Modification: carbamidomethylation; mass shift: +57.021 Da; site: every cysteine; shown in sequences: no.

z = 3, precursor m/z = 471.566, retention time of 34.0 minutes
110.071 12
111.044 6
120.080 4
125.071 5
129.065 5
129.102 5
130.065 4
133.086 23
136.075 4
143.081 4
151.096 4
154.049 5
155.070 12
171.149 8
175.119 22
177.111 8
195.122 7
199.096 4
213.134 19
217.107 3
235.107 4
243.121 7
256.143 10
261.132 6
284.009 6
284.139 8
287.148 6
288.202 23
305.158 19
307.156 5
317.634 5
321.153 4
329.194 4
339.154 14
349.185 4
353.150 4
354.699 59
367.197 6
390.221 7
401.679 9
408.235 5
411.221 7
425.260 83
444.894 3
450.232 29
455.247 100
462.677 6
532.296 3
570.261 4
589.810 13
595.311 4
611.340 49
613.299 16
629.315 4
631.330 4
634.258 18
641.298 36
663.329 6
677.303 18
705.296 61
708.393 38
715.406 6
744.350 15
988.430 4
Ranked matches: {"SM(ox)DRAGAPWHLR": 0.99}
Modifications: oxidation on M2
Share of listed intensity explained: 61%
From protein: Mediator of RNA polymerase II transcription subunit 18 (MED18, Q9BUE0)
Species: Homo sapiens
Precursor neutral mass: 1411.676 Da
Fragment annotation: 425.260 (y3), 705.296 (b7), 354.699 (y5^2), 611.340 (y4), 708.393 (y5), 641.298 (b7-64), 450.232 (prec-64^3), 288.202 (y2), 175.119 (y1), 213.134 (y3^2), 634.258 (b6), 677.303 (a7), 589.810 (y10^2), 110.071 (imm(H)), 256.143 (internal PW-28), 401.679 (b8^2), 284.139 (internal PW), 390.221 (y6^2), 663.329 (y11^2), 317.634 (b6^2), 408.235 (y3-17), 129.065 (internal AG), 631.330 (y11-64^2), 570.261 (b6-64), 353.150 (b7^2), 988.430 (b9), 532.296 (y9^2)

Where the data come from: Biological source: Homo sapiens. The protein sample was treated with trypsin for digestion. The peptide ions were fragmented by HCD.